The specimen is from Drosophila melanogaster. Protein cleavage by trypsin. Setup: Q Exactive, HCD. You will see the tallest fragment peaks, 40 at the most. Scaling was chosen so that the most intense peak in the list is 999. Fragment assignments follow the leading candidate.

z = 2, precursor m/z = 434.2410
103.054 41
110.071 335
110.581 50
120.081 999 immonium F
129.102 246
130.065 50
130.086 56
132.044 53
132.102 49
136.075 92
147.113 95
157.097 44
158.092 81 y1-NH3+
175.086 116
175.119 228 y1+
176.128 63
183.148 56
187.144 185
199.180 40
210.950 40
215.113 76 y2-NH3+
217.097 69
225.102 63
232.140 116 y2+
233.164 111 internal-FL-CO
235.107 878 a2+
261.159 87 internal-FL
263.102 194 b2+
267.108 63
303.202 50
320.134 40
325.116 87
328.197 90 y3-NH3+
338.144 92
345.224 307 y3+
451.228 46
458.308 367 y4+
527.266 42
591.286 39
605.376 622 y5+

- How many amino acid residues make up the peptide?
  It has 7 residues.

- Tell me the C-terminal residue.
  Arginine, written R.

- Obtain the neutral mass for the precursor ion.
  Evaluating 2 × (m/z − 1.00728) gives 866.467 Da.

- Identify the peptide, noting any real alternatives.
  DFFLLGR
Match confidence: 99%